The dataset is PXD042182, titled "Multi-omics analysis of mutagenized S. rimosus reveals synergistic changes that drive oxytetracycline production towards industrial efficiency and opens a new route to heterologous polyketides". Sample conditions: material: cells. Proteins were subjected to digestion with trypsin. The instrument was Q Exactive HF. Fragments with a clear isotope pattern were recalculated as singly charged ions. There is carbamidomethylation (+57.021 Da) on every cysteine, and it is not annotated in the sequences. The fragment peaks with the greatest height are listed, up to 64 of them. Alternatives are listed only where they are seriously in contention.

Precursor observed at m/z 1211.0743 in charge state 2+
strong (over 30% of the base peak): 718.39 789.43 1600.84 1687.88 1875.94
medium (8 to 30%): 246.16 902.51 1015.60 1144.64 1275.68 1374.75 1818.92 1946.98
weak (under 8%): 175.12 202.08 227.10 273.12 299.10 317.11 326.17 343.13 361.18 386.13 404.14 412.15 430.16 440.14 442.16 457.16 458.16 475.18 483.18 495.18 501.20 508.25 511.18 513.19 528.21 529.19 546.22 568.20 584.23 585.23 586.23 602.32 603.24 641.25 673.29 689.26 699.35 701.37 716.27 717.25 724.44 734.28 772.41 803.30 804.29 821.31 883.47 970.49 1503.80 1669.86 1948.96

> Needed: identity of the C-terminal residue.
R, arginine.

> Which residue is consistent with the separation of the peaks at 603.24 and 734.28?
The difference is 131.04, which corresponds to methionine (M), residue mass 131.04.

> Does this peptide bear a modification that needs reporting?
None.

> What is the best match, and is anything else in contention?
{"SDNSAAGMSPEVMELLAPLFDAR": "very high, 99%"}

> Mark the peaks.
175.12 y1, 202.08 NS internal, 227.10 PE internal, 246.16 y2, 273.12 NSA internal, 299.10 b3-H2O, 317.11 b3, 326.17 PEV internal, 361.18 y3, 386.13 b4-H2O, 404.14 b4, 457.16 b5-H2O, 458.16 b5-NH3, 475.18 b5, 508.25 y4, 528.21 b6-H2O, 529.19 b6-NH3, 546.22 b6, 585.23 b7-H2O, 603.24 b7, 701.37 y6-NH3, 716.27 b8-H2O, 717.25 b8-NH3, 718.39 y6, 734.28 b8, 772.41 y7-NH3, 789.43 y7, 803.30 b9-H2O, 804.29 b9-NH3, 821.31 b9, 902.51 y8, 1015.60 y9, 1144.64 y10, 1275.68 y11, 1374.75 y12, 1503.80 y13, 1600.84 y14, 1669.86 y15-H2O, 1687.88 y15, 1818.92 y16, 1875.94 y17, 1946.98 y18